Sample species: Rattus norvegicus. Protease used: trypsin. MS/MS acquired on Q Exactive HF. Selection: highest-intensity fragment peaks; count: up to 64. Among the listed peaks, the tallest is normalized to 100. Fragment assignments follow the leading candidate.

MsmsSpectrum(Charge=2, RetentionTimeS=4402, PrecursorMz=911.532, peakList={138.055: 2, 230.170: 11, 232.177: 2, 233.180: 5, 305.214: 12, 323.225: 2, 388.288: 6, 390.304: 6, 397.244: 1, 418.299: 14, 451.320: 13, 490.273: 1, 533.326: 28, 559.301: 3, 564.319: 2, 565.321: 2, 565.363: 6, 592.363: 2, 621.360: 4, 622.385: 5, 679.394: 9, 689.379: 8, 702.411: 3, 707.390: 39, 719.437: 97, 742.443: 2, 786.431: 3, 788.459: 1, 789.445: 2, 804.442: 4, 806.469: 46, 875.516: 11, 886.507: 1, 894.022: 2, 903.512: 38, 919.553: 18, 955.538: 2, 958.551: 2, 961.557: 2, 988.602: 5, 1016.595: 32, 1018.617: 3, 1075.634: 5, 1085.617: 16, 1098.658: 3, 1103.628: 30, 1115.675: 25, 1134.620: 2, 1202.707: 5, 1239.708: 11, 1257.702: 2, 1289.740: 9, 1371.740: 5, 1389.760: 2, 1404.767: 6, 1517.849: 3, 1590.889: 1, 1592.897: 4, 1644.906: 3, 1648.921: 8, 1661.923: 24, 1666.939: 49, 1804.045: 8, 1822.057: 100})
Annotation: 451.320 (y1), 565.363 (y2), 622.385 (y3), 719.437 (y4), 806.469 (y5), 919.553 (y6), 1018.617 (y7), 1115.675 (y8), 1202.707 (y9), 1289.740 (y10), 1404.767 (y11), 418.299 (b1), 533.326 (b2), 707.390 (b4), 804.442 (b5), 903.512 (b6), 1016.595 (b7), 1103.628 (b8), 1257.702 (b10), 1371.740 (b11), 702.411 (y4-NH3), 788.459 (y5-H2O), 789.445 (y5-NH3), 1098.658 (y8-NH3), 689.379 (b4-H2O), 786.431 (b5-H2O), 1085.617 (b8-H2O), 390.304 (a1), 592.363 (a3), 679.394 (a4), 875.516 (a6), 988.602 (a7), 1075.634 (a8), 1822.057 (prec), 397.244 (internal SPVL), 305.214 (intact tag)
Top hit: [TMTpro]-LDSSPVLSPGNK[TMTpro] (99%)
Molecular formula: C68[13C]14H138N16[15N]4O25
Calculated mass: 1821.0493 Da
Bond coverage: 11 of 11
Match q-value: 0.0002
Protein match: Misshapen-like kinase 1 (Mink1, F1LP90)
Organism: Rattus norvegicus
Neutral mass: 1821.049 Da
Order not shown by the fragments: none